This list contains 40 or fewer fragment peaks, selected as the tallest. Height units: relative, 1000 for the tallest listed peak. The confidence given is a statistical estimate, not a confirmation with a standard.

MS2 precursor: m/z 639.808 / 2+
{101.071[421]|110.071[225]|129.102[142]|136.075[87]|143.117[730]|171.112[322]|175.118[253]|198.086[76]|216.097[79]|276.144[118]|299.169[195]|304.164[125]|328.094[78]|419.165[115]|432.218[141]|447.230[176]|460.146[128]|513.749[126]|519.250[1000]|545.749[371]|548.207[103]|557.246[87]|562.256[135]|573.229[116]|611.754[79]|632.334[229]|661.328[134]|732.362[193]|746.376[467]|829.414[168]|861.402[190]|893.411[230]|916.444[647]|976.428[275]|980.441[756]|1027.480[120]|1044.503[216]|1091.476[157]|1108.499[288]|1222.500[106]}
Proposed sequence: AVQSM(+15.99)NISQER, probability 0.99
Bond coverage: 9 of 10 | From protein: Methyl-accepting chemotaxis protein (VC_0216, Q9KVD0) | Position in protein: 464-474 | Taxon: Vibrio cholerae | Neutral mass: 1277.601 Da
Annotation: [(519.250, "y4"), (980.441, "y8"), (143.117, "a2"), (916.444, "y8-64"), (746.376, "y6"), (101.071, "imm Q"), (545.749, "y9-18^2"), (171.112, "b2"), (1108.499, "y9"), (175.118, "y1"), (893.411, "y7"), (632.334, "y5"), (1044.503, "y9-64"), (299.169, "b3"), (829.414, "y7-64"), (1091.476, "y9-17"), (432.218, "y3"), (304.164, "y2"), (216.097, "int. QS"), (198.086, "int. QS-18")]

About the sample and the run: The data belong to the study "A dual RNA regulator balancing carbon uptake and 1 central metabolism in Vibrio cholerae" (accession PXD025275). Derived from Vibrio cholerae O1 biovar El Tor str. N16961. Sample details: material: cell lysate immunoprecipitate; genotype: wild type with SPA-tagged vcdP over-expression plasmid; treatment: anti-FLAG pull-down; medium: LB; time: mid-log phase. Cleavage enzyme: trypsin. Note that the data were acquired on Q Exactive Plus with HCD fragmentation.